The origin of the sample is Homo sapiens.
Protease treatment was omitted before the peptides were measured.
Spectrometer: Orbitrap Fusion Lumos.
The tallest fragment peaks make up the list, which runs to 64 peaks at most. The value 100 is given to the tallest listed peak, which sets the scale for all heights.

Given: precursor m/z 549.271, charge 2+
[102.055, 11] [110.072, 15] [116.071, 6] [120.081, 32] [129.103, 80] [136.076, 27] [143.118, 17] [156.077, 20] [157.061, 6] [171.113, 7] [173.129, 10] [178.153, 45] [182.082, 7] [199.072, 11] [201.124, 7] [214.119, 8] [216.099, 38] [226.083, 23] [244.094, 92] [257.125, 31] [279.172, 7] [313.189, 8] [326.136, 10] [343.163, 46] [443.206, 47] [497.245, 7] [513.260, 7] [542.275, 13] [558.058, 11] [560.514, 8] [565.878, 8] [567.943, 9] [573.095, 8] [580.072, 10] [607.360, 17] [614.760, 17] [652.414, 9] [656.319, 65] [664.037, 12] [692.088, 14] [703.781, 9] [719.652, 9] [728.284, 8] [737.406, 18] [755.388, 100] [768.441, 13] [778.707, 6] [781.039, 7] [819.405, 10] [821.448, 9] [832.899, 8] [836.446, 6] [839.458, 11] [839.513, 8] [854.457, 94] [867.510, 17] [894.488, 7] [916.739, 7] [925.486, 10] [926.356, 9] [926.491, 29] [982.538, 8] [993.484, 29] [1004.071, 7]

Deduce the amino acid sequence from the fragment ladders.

Precursor m/z = 549.271, charge = 2+, neutral mass = 1096.527 Da.

For the y series, read from the C-terminus and start from water plus a proton (19.018):
y1 156.077: +137.059 = H
y2 257.125: +101.048 = T
y3 443.206: +186.081 = W
y4 542.275: +99.069 = V
y5 656.319: +114.044 = N
y6 755.388: +99.069 = V
y7 854.457: +99.069 = V
Delta (MH+ - last y): 243.08 = perhaps D + Q, or E + N (order unknown)

The b ions, taken from the N-terminus, build up from a proton (1.007):
b2 244.094: +243.087 = perhaps D + Q, or E + N, or G + W (order unknown)
b3 343.163: +99.069 = V

Together the steps give [gap 243.087]VVNVWTH, with each open stretch written as its mass.

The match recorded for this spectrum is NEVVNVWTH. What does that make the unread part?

243.087 = NE (calculated 243.086)
Its calculated mass is 1096.530 Da, and the precursor gives 1096.527.

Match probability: 0.99
What each peak is:
| m/z | ion |
|---|---|
| 156.077 | y1 |
| 257.125 | y2 |
| 443.206 | y3 |
| 542.275 | y4 |
| 656.319 | y5 |
| 755.388 | y6 |
| 854.457 | y7 |
| 244.094 | b2 |
| 343.163 | b3 |
| 836.446 | y7-18 |
| 226.083 | b2-18 |
| 326.136 | b3-17 |
| 216.099 | a2 |
| 214.119 | int VN |
| 313.189 | int VVN |
| 102.055 | immonium E |
| 110.072 | immonium H |